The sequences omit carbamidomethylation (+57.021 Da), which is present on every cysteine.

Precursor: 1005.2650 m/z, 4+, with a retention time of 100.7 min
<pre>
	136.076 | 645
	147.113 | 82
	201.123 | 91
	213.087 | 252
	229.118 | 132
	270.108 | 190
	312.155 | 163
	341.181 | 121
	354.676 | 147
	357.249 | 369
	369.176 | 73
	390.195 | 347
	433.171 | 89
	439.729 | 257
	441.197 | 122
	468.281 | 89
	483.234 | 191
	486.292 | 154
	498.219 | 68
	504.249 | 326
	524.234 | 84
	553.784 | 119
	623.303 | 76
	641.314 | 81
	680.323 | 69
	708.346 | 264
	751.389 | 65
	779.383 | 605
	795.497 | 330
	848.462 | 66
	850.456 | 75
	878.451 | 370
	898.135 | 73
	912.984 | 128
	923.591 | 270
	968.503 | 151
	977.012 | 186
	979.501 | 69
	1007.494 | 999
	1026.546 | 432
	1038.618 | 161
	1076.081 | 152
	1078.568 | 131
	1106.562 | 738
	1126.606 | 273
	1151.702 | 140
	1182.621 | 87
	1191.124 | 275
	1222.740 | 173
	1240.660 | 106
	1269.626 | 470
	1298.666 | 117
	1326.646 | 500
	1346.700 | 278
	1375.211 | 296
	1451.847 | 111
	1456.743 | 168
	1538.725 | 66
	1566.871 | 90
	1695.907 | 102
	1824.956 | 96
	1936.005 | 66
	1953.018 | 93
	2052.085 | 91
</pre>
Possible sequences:
1) RYYPQAVEVYGPDVETVVQEEDTQALDKPLVEPIK	99%
Modified residues: none
Elemental formula: C181H281N43O60
Calculated mass: 4017.0259 Da
Error: +1.2 ppm
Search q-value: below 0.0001
Protein's organism: Trichoplusia ni
Measured neutral mass: 4017.031 Da
Order taken from the database: R1-Y3, P4-Q5, P12-D13, T23-Q24, P29-V31, P33-I34
Explained peaks:
<pre>
	136.076 | 645 immonium Y
	147.113 | 82 y1
	201.123 | 91 TV internal
	213.087 | 252 PD internal
	229.118 | 132 VE internal
	270.108 | 190 GPD internal
	312.155 | 163 PDV internal
	341.181 | 121 DKP internal
	354.676 | 147 b5^2+
	357.249 | 369 y3
	369.176 | 73 GPDV internal
	390.195 | 347 b6^2+
	433.171 | 89 YGPD internal
	439.729 | 257 b7^2+
	441.197 | 122 PDVE internal
	468.281 | 89 y4-18
	483.234 | 191 b3
	486.292 | 154 y4
	498.219 | 68 ?
	504.249 | 326 b8^2+
	524.234 | 84 ?
	553.784 | 119 b9^2+
	623.303 | 76 ?
	641.314 | 81 PDVETV internal
	680.323 | 69 ?
	708.346 | 264 b5
	751.389 | 65 a6
	779.383 | 605 b6
	795.497 | 330 y7
	848.462 | 66 y15^2+
	850.456 | 75 a7
	878.451 | 370 b7
	898.135 | 73 y24^3+
	912.984 | 128 y16^2+
	923.591 | 270 y8
	968.503 | 151 y17-17^2+
	977.012 | 186 y17^2+
	979.501 | 69 a8
	1007.494 | 999 b8
	1026.546 | 432 y18^2+
	1038.618 | 161 y9
	1076.081 | 152 y19^2+
	1078.568 | 131 a9
	1106.562 | 738 b9
	1126.606 | 273 y20^2+
	1151.702 | 140 y10
	1182.621 | 87 y21-17^2+
	1191.124 | 275 y21^2+
	1222.740 | 173 y11
	1240.660 | 106 y22^2+
	1269.626 | 470 b10
	1298.666 | 117 ?
	1326.646 | 500 b11
	1346.700 | 278 y24^2+
	1375.211 | 296 y25^2+
	1451.847 | 111 y13
	1456.743 | 168 y26^2+
	1538.725 | 66 b13
	1566.871 | 90 y14
	1695.907 | 102 y15
	1824.956 | 96 y16
	1936.005 | 66 y17-17
	1953.018 | 93 y17
	2052.085 | 91 y18
</pre>

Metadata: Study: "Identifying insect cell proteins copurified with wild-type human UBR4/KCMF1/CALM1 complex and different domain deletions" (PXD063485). The biological material was derived from Trichoplusia ni. Experimental condition: strain: High Five cells; material: purified recombinant human UBR4/KCMF1/CALM1 complex with copurified insect proteins; extract: HisTrap affinity and size-exclusion purification. Protease for the digest: trypsin. These are HCD spectra acquired on Orbitrap Exploris 480.